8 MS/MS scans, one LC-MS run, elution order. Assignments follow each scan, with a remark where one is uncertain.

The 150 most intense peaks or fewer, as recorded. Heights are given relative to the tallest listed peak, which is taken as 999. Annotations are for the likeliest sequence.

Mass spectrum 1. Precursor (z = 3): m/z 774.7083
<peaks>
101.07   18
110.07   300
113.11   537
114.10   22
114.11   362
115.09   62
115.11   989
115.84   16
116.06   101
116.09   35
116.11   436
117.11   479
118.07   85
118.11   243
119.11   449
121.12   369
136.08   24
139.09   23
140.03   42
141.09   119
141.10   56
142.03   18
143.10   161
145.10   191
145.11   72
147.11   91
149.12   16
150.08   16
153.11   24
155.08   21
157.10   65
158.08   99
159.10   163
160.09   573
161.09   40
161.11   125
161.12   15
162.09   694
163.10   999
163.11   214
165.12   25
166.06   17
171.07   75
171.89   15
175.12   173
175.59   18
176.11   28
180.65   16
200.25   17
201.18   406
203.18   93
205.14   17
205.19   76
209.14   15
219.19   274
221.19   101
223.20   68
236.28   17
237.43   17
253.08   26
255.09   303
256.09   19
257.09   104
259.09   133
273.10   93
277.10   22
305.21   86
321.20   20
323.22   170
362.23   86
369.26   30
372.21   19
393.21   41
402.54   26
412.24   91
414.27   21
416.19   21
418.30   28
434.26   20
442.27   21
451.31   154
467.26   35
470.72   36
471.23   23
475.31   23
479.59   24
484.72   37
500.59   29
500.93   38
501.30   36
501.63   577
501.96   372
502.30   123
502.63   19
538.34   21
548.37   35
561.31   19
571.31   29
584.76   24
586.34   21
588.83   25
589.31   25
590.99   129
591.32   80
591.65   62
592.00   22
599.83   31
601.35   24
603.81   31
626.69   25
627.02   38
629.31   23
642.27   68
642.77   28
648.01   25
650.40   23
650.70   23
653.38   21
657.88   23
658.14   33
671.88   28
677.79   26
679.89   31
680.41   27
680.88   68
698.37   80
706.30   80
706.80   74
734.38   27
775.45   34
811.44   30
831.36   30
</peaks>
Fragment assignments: y1 +K[iTRAQ8plex] 451.31 | y2 +S 538.34 | y3 +C[Carbamidomethyl] 698.37 | b1 +[iTRAQ8plex]-H 442.27 | b4 +NC[Carbamidomethyl]D 831.36 | b4^2+ 416.19 | b5^2+ +H 484.72 | b7^2+ +AE 584.76 | b8^2+ +D 642.27 | b9^2+ +A 677.79 | b10^2+ +G 706.30 | a1 414.27 | imm(H) 110.07 | cleaved tag 305.21 | reporter 113.11 | reporter 114.10 | reporter 114.11 | reporter 115.11 | reporter 116.11 | reporter 117.11 | reporter 118.11 | reporter 119.11 | reporter 121.12 | b8^2+ 13C 642.77 | b10^2+ 13C 706.80
Candidate: [iTRAQ8plex]-HNC[Carbamidomethyl]DHAEDAGVIC[Carbamidomethyl]SK[iTRAQ8plex] isolated at M+1, probable
Share of listed intensity explained: 35%
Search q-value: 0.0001
Protein match: Scavenger receptor cysteine-rich type 1 protein M130 (CD163, Q86VB7)
Protein positions: 246-260

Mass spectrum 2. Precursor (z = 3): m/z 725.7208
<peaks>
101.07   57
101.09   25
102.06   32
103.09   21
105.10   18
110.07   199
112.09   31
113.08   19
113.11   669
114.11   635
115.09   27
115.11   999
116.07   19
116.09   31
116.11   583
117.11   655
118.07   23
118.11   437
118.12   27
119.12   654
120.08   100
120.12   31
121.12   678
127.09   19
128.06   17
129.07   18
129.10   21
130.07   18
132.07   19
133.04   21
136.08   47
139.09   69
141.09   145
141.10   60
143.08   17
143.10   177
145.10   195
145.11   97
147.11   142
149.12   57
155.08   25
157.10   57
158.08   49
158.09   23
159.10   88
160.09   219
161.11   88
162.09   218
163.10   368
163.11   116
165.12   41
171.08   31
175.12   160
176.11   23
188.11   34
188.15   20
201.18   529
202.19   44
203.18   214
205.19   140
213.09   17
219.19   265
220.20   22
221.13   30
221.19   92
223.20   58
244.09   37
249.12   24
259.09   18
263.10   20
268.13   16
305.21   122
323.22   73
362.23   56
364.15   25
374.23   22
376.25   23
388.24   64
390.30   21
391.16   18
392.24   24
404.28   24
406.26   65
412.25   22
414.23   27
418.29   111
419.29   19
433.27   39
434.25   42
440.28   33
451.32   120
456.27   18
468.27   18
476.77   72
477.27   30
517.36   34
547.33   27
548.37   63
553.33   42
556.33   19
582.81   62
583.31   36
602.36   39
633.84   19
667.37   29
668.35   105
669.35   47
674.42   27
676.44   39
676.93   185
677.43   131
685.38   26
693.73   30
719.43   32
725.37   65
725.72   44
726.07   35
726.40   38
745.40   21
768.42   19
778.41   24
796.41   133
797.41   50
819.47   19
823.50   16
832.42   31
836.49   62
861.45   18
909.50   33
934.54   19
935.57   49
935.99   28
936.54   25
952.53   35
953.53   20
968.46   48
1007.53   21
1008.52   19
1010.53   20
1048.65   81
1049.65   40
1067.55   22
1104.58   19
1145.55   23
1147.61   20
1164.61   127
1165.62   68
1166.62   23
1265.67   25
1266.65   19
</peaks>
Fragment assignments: y1 +R 175.12 | y4 +SK[iTRAQ8plex]E 823.50 | y4^2+ 412.25 | y5 +E 952.53 | y5^2+ 476.77 | y6 +D 1067.55 | y7 +P 1164.61 | y7^2+ 582.81 | y8 +T 1265.67 | b1 +[iTRAQ8plex]-T 406.26 | b2 +F 553.33 | b3 +D 668.35 | b4 +Q 796.41 | b5 +L 909.50 | b6 +T 1010.53 | b11^2+ 935.99 | y1-NH3 158.09 | y3-NH3 719.43 | y5-H2O 934.54 | y10-NH3^2+ 745.40 | b4-H2O 778.41 | a4 768.42 | imm(Q) 101.07 | imm(E) 102.06 | imm(R-NH3) 112.09 | reporter 113.11 | reporter 114.11 | reporter 115.11 | reporter 116.11 | reporter 117.11 | reporter 118.11 | reporter 118.12 | reporter 119.12 | reporter 120.12 | reporter 121.12 | y5^2+ 13C 477.27 | y7^2+ 13C 583.31 | b3 13C 669.35 | b4 13C 797.41 | y7 13C 1165.62 | y7 13C2 1166.62
Candidate: [iTRAQ8plex]-TFDQLTPDESK[iTRAQ8plex]ER isolated at M+1, secure
Share of listed intensity explained: 50%
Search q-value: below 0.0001
Protein match: Reticulocalbin-1 (RCN1, Q15293)
Protein positions: 71-83

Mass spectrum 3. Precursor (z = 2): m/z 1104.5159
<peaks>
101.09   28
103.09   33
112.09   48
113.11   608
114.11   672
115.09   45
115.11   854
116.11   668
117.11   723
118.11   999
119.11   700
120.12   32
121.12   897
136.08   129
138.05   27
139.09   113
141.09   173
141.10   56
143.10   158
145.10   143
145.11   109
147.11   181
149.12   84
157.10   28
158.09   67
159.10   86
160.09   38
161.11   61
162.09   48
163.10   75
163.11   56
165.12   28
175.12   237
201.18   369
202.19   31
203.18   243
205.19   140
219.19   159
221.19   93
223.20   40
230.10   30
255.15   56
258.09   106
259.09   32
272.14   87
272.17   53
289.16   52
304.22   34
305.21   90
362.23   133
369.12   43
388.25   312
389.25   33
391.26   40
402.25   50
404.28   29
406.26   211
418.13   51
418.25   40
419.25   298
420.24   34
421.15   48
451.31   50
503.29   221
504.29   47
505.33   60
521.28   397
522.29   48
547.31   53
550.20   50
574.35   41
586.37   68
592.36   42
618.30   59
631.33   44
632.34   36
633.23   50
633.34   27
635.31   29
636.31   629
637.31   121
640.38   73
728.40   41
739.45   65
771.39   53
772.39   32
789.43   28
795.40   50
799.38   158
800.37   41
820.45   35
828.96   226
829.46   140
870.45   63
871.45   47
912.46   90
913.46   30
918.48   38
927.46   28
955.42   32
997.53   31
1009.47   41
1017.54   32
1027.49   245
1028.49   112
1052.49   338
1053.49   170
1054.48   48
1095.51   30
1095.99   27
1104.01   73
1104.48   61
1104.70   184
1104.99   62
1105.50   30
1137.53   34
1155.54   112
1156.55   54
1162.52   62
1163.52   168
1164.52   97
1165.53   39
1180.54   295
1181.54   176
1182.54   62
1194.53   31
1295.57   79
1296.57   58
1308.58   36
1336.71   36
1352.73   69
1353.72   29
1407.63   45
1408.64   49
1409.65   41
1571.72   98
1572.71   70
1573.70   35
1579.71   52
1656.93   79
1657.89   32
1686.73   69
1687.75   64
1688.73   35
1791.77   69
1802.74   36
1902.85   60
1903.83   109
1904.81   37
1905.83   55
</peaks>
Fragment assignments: y1 +R 175.12 | y2 +N 289.16 | y3 +I 402.25 | y4 +T 503.29 | y6 +YE 795.40 | y7 +C[Carbamidomethyl] 955.42 | y8 +P 1052.49 | y9 +Q 1180.54 | y10 +D 1295.57 | y11 +L 1408.64 | y12 +Y 1571.72 | y13 +D 1686.73 | b1 +[iTRAQ8plex]-T 406.26 | b2 +D 521.28 | b3 +D 636.31 | b4 +Y 799.38 | b5 +L 912.46 | b6 +D 1027.49 | b7 +Q 1155.54 | y1-NH3 158.09 | y2-NH3 272.14 | y9-H2O 1162.52 | y9-NH3 1163.52 | b3-H2O 618.30 | b6-H2O 1009.47 | b7-H2O 1137.53 | a4 771.39 | precursor-NH3^2+ 1095.51 | precursor^2+ 1104.01 | internal-PC[Carbamidomethyl]-CO 230.10 | internal-PC[Carbamidomethyl] 258.09 | internal-PC[Carbamidomethyl]Y 421.15 | internal-PC[Carbamidomethyl]YE 550.20 | imm(R-NH3) 112.09 | imm(Y) 136.08 | reporter 113.11 | reporter 114.11 | reporter 115.11 | reporter 116.11 | reporter 117.11 | reporter 118.11 | reporter 119.11 | reporter 120.12 | reporter 121.12 | internal-PC[Carbamidomethyl] 13C 259.09 | y4 13C 504.29 | b2 13C 522.29 | b3 13C 637.31 | a4 13C 772.39 | b5 13C 913.46 | b6 13C 1028.49 | y8 13C 1053.49 | y9-NH3 13C 1164.52 | y9-NH3 13C2 1165.53 | y9 13C 1181.54 | y9 13C2 1182.54 | y10 13C 1296.57 | y11 13C 1409.65 | y12 13C 1572.71 | y12 13C2 1573.70 | y13 13C 1687.75
Candidate: [iTRAQ8plex]-TDDYLDQPC[Carbamidomethyl]YETINR isolated at M+1, secure
Share of listed intensity explained: 64%
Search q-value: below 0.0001
Protein match: Rab GDP dissociation inhibitor beta (GDI2, P50395)
Protein positions: 194-208

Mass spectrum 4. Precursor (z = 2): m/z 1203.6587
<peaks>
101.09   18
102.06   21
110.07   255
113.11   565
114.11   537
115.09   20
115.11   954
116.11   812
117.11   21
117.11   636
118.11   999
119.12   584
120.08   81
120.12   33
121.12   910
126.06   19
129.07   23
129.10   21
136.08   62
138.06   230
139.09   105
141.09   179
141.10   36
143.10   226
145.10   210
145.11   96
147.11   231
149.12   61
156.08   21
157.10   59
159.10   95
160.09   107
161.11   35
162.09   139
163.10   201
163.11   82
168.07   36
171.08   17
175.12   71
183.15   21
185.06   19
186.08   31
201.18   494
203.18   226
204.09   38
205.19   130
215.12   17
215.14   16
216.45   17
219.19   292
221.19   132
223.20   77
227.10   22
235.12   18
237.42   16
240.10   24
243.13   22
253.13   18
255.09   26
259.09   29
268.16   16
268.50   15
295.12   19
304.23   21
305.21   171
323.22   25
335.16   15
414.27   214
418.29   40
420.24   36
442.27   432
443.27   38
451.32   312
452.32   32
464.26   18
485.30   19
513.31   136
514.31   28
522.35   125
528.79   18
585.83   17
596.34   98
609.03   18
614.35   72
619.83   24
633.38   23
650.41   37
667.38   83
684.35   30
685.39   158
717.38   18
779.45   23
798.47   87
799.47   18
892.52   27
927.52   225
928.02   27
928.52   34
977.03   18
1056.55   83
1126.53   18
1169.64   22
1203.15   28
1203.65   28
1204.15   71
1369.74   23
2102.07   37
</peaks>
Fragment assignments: y1 +K[iTRAQ8plex] 451.32 | y2 +A 522.35 | y3 +Q 650.41 | y4 +E 779.45 | y5 +L 892.52 | b1 +[iTRAQ8plex]-H 442.27 | b2 +A 513.31 | b3 +T 614.35 | b4 +A 685.39 | b5 +L 798.47 | b6 +E 927.52 | b7 +E 1056.55 | b8 +L 1169.64 | y3-NH3 633.38 | b3-H2O 596.34 | b4-H2O 667.38 | b9-H2O^2+ 619.83 | b10-H2O^2+ 684.35 | a1 414.27 | a2 485.30 | precursor^2+ 1203.15 | imm(E) 102.06 | imm(H) 110.07 | cleaved tag 305.21 | reporter 113.11 | reporter 114.11 | reporter 115.11 | reporter 116.11 | reporter 117.11 | reporter 117.11 | reporter 118.11 | reporter 119.12 | reporter 120.12 | reporter 121.12 | b1 13C 443.27 | y1 13C 452.32 | b2 13C 514.31 | b5 13C 799.47 | precursor^2+ 13C 1203.65 | precursor^2+ 13C2 1204.15
Candidate: [iTRAQ8plex]-HATALEELSEQLEQAK[iTRAQ8plex] isolated at M+1, secure
Share of listed intensity explained: 66%
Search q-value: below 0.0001
Protein match: Myosin-10 (MYH10, P35580)
Protein positions: 1201-1216

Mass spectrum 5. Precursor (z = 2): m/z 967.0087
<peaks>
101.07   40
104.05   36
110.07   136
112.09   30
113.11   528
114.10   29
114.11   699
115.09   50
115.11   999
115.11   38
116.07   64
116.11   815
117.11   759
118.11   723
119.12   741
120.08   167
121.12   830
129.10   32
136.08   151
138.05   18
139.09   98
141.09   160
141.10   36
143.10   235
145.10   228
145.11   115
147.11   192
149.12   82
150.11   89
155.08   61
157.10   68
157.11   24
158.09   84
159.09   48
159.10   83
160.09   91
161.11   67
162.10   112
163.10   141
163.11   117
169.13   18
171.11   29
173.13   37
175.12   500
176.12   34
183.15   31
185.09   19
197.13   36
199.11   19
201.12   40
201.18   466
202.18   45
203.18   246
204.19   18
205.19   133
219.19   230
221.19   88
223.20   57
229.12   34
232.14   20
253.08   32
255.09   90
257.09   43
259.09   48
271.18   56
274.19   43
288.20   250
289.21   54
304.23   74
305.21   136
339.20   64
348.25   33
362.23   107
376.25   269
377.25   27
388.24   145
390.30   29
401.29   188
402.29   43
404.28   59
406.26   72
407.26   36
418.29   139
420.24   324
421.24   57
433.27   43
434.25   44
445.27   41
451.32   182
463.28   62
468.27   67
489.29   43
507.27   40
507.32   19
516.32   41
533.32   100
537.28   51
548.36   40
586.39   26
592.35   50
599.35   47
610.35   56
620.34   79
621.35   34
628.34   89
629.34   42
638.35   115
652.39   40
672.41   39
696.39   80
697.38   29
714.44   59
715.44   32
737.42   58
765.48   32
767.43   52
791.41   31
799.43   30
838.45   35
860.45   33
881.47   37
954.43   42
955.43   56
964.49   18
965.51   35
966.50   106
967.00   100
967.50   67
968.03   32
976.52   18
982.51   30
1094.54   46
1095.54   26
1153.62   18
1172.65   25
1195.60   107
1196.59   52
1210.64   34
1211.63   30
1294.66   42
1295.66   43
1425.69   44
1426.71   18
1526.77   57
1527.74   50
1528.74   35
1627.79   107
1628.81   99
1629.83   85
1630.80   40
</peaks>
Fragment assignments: y1 +R 175.12 | y2 +L 288.20 | y3 +L 401.29 | y4 +D 516.32 | y7 +TNE 860.45 | y9 +SF 1094.54 | y10 +T 1195.60 | y11 +V 1294.66 | y12 +M 1425.69 | y13 +T 1526.77 | b1 +[iTRAQ8plex]-T 406.26 | b2 +T 507.32 | b3 +M 638.35 | b4 +V 737.42 | b5 +T 838.45 | y1-H2O 157.11 | y1-NH3 158.09 | y2-NH3 271.18 | y5-NH3 628.34 | b2-H2O 489.29 | b3-H2O 620.34 | b12-NH3 1627.79 | a3 610.35 | imm(M) 104.05 | imm(R-NH3) 112.09 | reporter 113.11 | reporter 114.10 | reporter 114.11 | reporter 115.11 | reporter 115.11 | reporter 116.11 | reporter 117.11 | reporter 118.11 | reporter 119.12 | reporter 121.12 | y1 13C 176.12 | y2 13C 289.21 | y3 13C 402.29 | b1 13C 407.26 | b3-H2O 13C 621.35 | y5-NH3 13C 629.34 | y11 13C 1295.66 | b12-NH3 13C 1628.81
Candidate: [iTRAQ8plex]-TTMVTSFTNEDLLR isolated at M+1, secure
Share of listed intensity explained: 52%
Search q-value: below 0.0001
Protein match: Chondroitin sulfate proteoglycan 4 (CSPG4, Q6UVK1)
Protein positions: 954-967

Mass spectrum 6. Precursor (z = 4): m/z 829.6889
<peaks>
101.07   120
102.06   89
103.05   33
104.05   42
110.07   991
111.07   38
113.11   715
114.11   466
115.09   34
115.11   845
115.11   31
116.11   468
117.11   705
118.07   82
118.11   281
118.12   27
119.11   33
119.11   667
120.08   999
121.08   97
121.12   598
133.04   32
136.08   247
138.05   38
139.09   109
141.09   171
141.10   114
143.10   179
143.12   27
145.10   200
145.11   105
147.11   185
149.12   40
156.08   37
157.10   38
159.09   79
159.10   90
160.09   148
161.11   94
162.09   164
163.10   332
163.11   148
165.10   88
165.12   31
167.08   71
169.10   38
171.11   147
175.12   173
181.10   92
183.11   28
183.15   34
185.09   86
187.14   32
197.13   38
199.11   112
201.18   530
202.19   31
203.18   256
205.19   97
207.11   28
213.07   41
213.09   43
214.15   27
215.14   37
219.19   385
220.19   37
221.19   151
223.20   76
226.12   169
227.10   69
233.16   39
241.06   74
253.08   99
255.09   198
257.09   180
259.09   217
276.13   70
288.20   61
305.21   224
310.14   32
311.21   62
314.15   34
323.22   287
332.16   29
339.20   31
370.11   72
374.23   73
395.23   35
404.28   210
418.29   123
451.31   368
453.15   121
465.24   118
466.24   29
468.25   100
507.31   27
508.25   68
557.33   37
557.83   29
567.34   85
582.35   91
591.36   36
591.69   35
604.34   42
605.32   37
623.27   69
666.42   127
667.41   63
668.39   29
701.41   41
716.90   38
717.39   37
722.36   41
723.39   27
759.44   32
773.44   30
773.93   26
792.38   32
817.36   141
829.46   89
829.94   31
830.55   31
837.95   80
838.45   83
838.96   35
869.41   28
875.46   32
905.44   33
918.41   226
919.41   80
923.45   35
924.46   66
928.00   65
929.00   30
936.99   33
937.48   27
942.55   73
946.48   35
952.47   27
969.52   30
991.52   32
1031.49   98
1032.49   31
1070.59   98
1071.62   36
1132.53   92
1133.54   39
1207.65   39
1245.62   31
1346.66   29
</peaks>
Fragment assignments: y1 +R 175.12 | y4 +EFG 508.25 | y5 +D 623.27 | y7 +GH 817.36 | y8 +T 918.41 | y9 +L 1031.49 | y10 +T 1132.53 | y11 +L 1245.62 | y12 +T 1346.66 | y13^2+ +P 722.36 | b1 +[iTRAQ8plex]-V 404.28 | b2 +Y 567.34 | b3 +V 666.42 | b5 +YL 942.55 | b7^2+ +QH 604.34 | b10^2+ +PAG 716.90 | b11^2+ +I 773.44 | b12^2+ +E 837.95 | b14^2+ +PT 936.99 | b14-H2O^2+ 928.00 | internal-PAG 226.12 | internal-PAGI 339.20 | internal-PAGIE 468.25 | imm(Q) 101.07 | imm(E) 102.06 | imm(H) 110.07 | imm(Y) 136.08 | cleaved tag 305.21 | reporter 113.11 | reporter 114.11 | reporter 115.11 | reporter 115.11 | reporter 116.11 | reporter 117.11 | reporter 118.11 | reporter 118.12 | reporter 119.11 | reporter 119.11 | reporter 121.12 | imm(H) 13C 111.07 | b12^2+ 13C 838.45 | y8 13C 919.41 | y9 13C 1032.49 | y10 13C 1133.54
Candidate: [iTRAQ8plex]-VYVYLQHPAGIEPTPTLTLTGHDEFGR, secure
Share of listed intensity explained: 47%
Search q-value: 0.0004
Protein match: Integrin alpha-5 (ITGA5, P08648)
Protein positions: 365-391

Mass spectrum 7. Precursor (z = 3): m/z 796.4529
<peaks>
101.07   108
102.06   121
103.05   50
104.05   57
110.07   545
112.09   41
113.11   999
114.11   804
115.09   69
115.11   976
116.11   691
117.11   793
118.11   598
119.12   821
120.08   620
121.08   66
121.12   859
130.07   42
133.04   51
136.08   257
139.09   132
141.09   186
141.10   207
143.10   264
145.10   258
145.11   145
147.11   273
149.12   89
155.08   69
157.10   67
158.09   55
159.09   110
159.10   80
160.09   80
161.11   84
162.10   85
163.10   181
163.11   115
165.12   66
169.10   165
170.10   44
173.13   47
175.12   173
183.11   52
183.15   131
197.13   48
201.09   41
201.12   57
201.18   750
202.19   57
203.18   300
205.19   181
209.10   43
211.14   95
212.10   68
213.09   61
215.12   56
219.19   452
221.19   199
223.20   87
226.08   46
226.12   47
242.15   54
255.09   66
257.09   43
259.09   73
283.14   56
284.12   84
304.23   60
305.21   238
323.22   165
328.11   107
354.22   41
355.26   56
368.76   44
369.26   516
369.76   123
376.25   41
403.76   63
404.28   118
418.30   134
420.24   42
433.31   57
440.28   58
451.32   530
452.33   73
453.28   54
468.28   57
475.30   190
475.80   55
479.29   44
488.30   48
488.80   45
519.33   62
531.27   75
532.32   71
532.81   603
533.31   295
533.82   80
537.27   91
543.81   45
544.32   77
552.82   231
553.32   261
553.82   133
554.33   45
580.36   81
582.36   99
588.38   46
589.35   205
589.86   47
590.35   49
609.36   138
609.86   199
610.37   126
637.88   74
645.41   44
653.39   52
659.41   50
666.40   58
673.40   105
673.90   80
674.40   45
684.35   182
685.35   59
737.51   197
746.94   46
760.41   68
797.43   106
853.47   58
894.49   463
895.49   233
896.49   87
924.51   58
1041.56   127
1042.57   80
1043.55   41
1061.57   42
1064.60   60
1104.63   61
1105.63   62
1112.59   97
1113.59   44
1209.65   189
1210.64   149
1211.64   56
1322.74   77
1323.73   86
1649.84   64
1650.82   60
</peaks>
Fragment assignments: y1 +R 175.12 | y5 537.27 | y6 +F 684.35 | y8 +PL 894.49 | y9 +F 1041.56 | y10 +A 1112.59 | y11 +P 1209.65 | y12 +L 1322.74 | y15 +PDD 1649.84 | b1 +[iTRAQ8plex]-K[iTRAQ8plex] 737.51 | b1^2+ 369.26 | b3^2+ +PD 475.30 | b4 +D 1064.60 | b4^2+ 532.81 | b5^2+ +L 589.35 | b6^2+ +P 637.88 | b7^2+ +A 673.40 | b8^2+ +F 746.94 | y1-NH3 158.09 | b5-H2O^2+ 580.36 | internal-PDD 328.11 | imm(R-NH3) 112.09 | reporter 113.11 | reporter 114.11 | reporter 115.11 | reporter 116.11 | reporter 117.11 | reporter 118.11 | reporter 119.12 | reporter 121.12 | b1^2+ 13C 369.76 | b3^2+ 13C 475.80 | b4^2+ 13C 533.31 | b4^2+ 13C2 533.82 | b5^2+ 13C 589.86 | b7^2+ 13C 673.90 | b7^2+ 13C2 674.40 | y6 13C 685.35 | y8 13C 895.49 | y8 13C2 896.49 | y9 13C 1042.57 | y10 13C 1113.59 | y11 13C 1210.64 | y11 13C2 1211.64
Candidate: [iTRAQ8plex]-K[iTRAQ8plex]PDDLPAFPLFSAFGR isolated at M+1, secure
Share of listed intensity explained: 49%
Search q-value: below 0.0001
Protein match: Choline transporter-like protein 2 (SLC44A2, Q8IWA5)
Protein positions: 481-496

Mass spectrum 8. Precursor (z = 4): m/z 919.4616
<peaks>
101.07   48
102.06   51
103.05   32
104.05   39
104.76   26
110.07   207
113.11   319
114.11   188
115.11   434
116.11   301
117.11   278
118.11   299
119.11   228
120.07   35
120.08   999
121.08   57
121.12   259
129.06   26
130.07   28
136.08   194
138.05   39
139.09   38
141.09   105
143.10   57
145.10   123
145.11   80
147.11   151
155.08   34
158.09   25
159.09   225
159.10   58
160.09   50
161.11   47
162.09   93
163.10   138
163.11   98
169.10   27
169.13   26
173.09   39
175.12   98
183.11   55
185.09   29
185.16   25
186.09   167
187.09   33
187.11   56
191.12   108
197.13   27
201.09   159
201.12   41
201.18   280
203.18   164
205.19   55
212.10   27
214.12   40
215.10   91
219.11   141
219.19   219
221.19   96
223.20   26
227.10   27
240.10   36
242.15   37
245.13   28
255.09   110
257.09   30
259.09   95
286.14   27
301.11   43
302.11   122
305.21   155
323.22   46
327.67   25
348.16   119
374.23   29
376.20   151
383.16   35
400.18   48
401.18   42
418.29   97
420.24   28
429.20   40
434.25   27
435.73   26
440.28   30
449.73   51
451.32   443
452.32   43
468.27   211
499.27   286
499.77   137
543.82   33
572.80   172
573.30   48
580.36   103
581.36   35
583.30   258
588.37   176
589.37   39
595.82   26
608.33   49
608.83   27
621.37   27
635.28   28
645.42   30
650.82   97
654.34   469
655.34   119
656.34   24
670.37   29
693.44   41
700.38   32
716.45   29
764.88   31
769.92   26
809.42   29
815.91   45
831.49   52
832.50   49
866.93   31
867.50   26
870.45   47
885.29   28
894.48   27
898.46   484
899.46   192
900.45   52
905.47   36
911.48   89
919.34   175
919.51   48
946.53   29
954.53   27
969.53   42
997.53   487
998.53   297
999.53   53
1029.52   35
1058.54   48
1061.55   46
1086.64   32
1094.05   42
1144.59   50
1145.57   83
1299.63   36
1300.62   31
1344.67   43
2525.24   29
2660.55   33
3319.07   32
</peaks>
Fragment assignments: y1 +K[iTRAQ8plex] 451.32 | y2 +H 588.37 | y5 +GSV 831.49 | y6 +D 946.53 | y7 +D 1061.55 | b1 +[iTRAQ8plex]-Y 468.27 | b2 +D 583.30 | b3 +A 654.34 | b5 +PF 898.46 | b6 +V 997.53 | b7 +F 1144.59 | b9 +AE 1344.67 | y9-NH3^2+ 650.82 | a1 440.28 | a6 969.53 | internal-FAE 348.16 | internal-VDW 401.18 | internal-DVVD 429.20 | imm(Q) 101.07 | imm(E) 102.06 | imm(H) 110.07 | imm(Y) 136.08 | imm(W) 159.09 | cleaved tag 305.21 | reporter 113.11 | reporter 114.11 | reporter 115.11 | reporter 116.11 | reporter 117.11 | reporter 118.11 | reporter 119.11 | reporter 121.12 | y1 13C 452.32 | y2 13C 589.37 | b3 13C 655.34 | b3 13C2 656.34 | y5 13C 832.50 | b5 13C 899.46 | b6 13C 998.53 | b6 13C2 999.53
Candidate: [iTRAQ8plex]-YDAPFVFAEVN[Deamidated]ADVVDWIQQDDGSVHK[iTRAQ8plex] isolated at M+1, outside chance; [iTRAQ8plex]-YDAPFVFAEVNADVVDWIQQDDGSVHK[iTRAQ8plex] isolated at M+2, outside chance; [iTRAQ8plex]-YDAPFVFAEVNADVVDWIQQ[Deamidated]DDGSVHK[iTRAQ8plex] isolated at M+1, outside chance; [iTRAQ8plex]-YDAPFVFAEVNADVVDWIQ[Deamidated]QDDGSVHK[iTRAQ8plex] isolated at M+1, outside chance
Protein match: Protein-glutamine gamma-glutamyltransferase 2 (TGM2, P21980)
Protein positions: 388-414

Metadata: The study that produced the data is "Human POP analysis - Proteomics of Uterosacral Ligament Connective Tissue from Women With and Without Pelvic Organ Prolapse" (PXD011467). Sample species: Homo sapiens. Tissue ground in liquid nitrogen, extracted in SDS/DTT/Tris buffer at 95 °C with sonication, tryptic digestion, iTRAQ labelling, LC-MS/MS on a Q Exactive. Sample details: material: uterosacral ligament connective tissue. The protein sample was treated with trypsin for digestion. Note that the instrument was Q Exactive.